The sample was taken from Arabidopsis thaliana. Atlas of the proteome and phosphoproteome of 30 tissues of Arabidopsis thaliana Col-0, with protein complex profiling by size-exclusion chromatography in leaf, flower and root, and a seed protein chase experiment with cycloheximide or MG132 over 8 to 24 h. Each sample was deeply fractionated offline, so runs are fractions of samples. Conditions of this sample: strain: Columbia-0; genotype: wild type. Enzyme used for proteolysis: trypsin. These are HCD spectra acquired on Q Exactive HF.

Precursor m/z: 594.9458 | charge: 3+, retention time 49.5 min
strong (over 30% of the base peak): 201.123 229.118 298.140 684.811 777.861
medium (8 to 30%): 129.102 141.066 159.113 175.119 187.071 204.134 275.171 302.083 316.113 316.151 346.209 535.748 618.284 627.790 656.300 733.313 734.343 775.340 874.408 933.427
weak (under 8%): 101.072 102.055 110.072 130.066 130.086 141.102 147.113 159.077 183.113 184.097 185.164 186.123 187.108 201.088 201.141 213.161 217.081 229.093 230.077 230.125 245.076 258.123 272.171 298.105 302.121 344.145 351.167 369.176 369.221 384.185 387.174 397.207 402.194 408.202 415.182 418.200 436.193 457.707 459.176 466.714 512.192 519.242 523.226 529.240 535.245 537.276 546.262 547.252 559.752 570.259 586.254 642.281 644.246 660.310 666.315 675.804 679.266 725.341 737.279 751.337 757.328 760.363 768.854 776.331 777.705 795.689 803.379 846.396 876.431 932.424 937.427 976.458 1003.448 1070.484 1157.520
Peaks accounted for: 175.119 = y1; 547.252 = y4; 618.284 = y5; 733.313 = y6; 846.396 = y7; 933.427 = y8; 1070.484 = y9; 535.748 = y9^2; 1157.520 = y10; 627.790 = y11^2; 656.300 = y12^2; 684.811 = y13^2; 734.343 = y14^2; 777.861 = y15^2; 229.118 = b2; 316.151 = b3; 529.240 = y4-18; 570.259 = y10-18^2; 675.804 = y13-18^2; 725.341 = y14-18^2; 768.854 = y15-18^2; 298.140 = b3-18; 397.207 = b4-18; 201.123 = a2; 159.077 = int. DA-28; 159.113 = int. SV-28; 187.071 = int. DA; 187.108 = int. SV; 201.088 = int. AE; 298.105 = int. DAE-18; 316.113 = int. DAE; 102.055 = imm. E; 110.072 = imm. H
Top candidate: DLSVGGPSHSLDAENER
P(correct): 0.99
Modified residues: none | Elemental formula: C72H115N23O30 | Calculated monoisotopic mass: 1781.8180 Da | Share of listed intensity explained: 67% | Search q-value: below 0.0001 | Observed mass: 1781.816 Da